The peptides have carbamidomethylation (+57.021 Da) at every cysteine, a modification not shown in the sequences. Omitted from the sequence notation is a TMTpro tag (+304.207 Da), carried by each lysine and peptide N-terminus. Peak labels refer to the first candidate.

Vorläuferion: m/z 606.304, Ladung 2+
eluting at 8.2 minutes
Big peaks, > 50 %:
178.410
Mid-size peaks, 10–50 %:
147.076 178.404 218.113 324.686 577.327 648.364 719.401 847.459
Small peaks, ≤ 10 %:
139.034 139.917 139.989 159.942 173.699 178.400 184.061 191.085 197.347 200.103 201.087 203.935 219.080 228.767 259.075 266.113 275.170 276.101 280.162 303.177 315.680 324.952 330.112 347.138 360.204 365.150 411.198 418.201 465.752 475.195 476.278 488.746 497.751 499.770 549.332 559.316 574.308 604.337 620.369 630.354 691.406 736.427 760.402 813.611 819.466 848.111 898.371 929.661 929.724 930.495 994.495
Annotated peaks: {"y1": 147.076, "y2": 218.113, "y3": 365.150, "b2": 476.278, "b3": 577.327, "b4": 648.364, "b5": 719.401, "b6": 847.459, "b7": 994.495, "y2-H2O": 200.103, "y2-NH3": 201.087, "y3-H2O": 347.138, "y4-H2O": 475.195, "b3-H2O": 559.316, "b4-H2O": 630.354, "b7-CH4SO": 930.495, "a3": 549.332, "a4": 620.369, "a5": 691.406, "a6": 819.466, "parent-CH4SO++": 574.308}
Best hit: GNTAAQM[+15.9949]AQ (confident)
Molecular formula: C42[13C]7H83N13[15N]2O18S
Backbone bonds with an ion: 7 of 8
Organism: Homo sapiens
Neutral mass: 1210.593 Da
Cleavage: one end was not made by the enzyme

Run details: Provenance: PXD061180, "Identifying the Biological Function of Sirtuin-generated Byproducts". The sample under study is from Homo sapiens. Sample conditions: strain: HCT116; material: cell lysate; extract: soluble fraction after 48-58 °C heat gradient; multiplexed treatments: water control, O-acetyl-ADP-ribose, ADP-ribose, nicotinamide, NAD, AMP (1 mM each). For digestion, trypsin was used. Instrument: Orbitrap Fusion Lumos, HCD.